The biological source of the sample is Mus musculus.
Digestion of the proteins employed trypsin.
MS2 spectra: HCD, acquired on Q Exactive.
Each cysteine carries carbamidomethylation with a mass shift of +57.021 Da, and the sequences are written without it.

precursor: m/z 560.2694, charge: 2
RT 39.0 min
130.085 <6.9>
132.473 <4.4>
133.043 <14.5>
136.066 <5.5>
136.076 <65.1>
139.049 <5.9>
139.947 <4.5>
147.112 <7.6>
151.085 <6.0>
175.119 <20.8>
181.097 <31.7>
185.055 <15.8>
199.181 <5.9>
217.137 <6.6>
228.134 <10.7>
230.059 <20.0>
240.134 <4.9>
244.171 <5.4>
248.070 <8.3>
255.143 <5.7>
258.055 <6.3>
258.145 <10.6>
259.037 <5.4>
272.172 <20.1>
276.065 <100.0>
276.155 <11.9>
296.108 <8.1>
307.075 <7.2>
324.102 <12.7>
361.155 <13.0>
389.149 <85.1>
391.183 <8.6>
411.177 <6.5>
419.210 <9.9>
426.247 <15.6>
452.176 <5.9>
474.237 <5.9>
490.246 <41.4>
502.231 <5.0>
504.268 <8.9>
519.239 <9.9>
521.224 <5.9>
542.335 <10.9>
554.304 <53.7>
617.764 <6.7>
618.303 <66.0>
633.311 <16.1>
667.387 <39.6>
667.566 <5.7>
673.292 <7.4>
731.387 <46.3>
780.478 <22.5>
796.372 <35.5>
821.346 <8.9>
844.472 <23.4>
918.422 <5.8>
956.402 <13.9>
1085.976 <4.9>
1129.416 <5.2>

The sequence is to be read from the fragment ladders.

The precursor ion (m/z 560.2694, charge 2+) has a neutral mass of 1118.524 Da.

y ions in order from the C-terminus, measured from water plus a proton (19.018):
y1 175.119: +156.101 = R
y2 272.172: +97.053 = P
y3 419.210: +147.038 = M(+15.99)
y4 490.246: +71.036 = A
y5 618.303: +128.057 = Q
y6 731.387: +113.084 = L/I
y7 844.472: +113.085 = L/I
Taking the last y ion from MH+ leaves 275.06 = possibly C(+57.02) + D

b series, read from the N-terminus, starting from a proton (1.007):
b2 276.065: +275.058 = possibly C(+57.02) + D
b3 389.149: +113.084 = L/I
b4 502.231: +113.082 = L/I

These steps get as far as (275.058 Da)LLQAM[Oxidation]PR, leaving the gaps open. L stands for leucine or isoleucine, which have the same mass.

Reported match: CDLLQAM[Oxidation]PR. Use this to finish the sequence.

Gap 275.058 -> C[Carbamidomethyl]D (275.058)
Peptide mass: 1118.521 Da (calculated).

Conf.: 0.99
Peak labels: 133.04 [a_1]; 175.12 [y_1]; 248.07 [a_2]; 255.14 [y_2-NH3]; 258.06 [b_2-H2O]; 272.17 [y_2]; 276.07 [b_2]; 361.16 [a_3]; 389.15 [b_3]; 419.21 [y_3]; 426.25 [y_4-CH4SO]; 474.24 [a_4]; 490.25 [y_4]; 502.23 [b_4]; 554.30 [y_5-CH4SO]; 618.30 [y_5]; 667.39 [y_6-CH4SO]; 731.39 [y_6]; 780.48 [y_7-CH4SO]; 844.47 [y_7]